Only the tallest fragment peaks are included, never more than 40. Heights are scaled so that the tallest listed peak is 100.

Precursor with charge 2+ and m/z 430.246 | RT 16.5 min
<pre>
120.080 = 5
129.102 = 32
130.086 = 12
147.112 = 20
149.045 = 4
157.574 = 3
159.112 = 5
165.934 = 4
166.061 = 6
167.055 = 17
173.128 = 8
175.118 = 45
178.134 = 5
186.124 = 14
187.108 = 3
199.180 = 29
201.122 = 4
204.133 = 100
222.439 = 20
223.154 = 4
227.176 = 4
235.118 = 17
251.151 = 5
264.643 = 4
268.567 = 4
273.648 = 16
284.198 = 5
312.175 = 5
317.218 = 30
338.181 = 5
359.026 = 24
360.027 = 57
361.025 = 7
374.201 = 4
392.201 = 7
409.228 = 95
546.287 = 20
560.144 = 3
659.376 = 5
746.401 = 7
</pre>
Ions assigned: y1 (175.118) | y2 (312.175) | y3 (409.228) | y4 (546.287) | y4^2+ (273.648) | y5 (659.376) | y6 (746.401) | b2 (201.122) | y3-NH3 (392.201) | a2 (173.128) | int SLH (338.181)
Peptide call: LSLHPHR
ID confidence: very strong
Elemental formula: C38H62N14O9
Calculated mass: 858.4824 Da
Share of listed intensity explained: 33%
Bond coverage: 6 of 6
Protein match: Scm polycomb group protein like 2 (Scml2, B1AVB3)
Protein positions: 879-885

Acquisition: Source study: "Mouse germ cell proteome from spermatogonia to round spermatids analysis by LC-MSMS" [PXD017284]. Species: Mus musculus. Recorded for this sample: material: male germ cells; fraction: fraction 4. The proteins had been digested by trypsin. Fragmentation was carried out by HCD, with Q Exactive HF as the instrument.